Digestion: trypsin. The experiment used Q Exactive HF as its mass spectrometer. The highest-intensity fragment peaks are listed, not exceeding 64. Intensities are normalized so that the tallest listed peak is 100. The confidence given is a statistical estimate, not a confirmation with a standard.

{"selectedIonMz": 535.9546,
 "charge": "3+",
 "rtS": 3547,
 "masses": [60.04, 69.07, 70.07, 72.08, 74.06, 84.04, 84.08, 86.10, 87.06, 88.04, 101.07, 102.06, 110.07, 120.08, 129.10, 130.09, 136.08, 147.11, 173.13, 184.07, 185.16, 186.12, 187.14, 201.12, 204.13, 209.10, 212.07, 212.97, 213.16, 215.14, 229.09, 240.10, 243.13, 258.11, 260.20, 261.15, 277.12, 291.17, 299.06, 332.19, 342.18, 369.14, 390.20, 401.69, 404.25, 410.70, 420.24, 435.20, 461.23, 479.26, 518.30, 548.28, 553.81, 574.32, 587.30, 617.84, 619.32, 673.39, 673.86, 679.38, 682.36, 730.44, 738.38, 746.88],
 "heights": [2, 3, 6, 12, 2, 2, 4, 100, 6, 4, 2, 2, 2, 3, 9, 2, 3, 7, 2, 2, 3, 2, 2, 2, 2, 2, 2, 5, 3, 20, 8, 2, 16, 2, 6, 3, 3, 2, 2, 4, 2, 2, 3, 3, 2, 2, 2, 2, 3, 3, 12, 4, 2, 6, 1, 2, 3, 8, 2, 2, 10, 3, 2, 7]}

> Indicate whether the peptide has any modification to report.
Nope.

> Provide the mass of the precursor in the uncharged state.
Computed: 1604.842 Da. Method: (m/z − 1.00728) × 3.

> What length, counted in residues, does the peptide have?
It has 15 residues.

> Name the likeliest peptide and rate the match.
{"IEEQLEGKSIFAGGK": 0.99}

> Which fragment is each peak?
86.10 L/I immonium; 215.14 a2; 243.13 b2; 682.36 y13 2+; 129.10 y1-H2O; 147.11 y1; 746.88 y14 2+; 332.19 y4; 84.08 K-NH3 immonium; 479.26 y5; 261.15 y3; 120.08 F immonium; 60.04 S immonium; 102.06 E immonium; 258.11 int(EQ); 553.81 y11 2+; 130.09 y1-NH3; 204.13 y2; 186.12 y2-H2O; 74.06 y1 2+; 173.13 int(SI-CO); 101.07 Q immonium; 201.12 int(SI); 679.38 y7; 84.04 E-H2O immonium; 240.10 int(EQ-H2O); 617.84 y12 2+

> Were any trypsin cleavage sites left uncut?
Number missed: 1, directly after K8.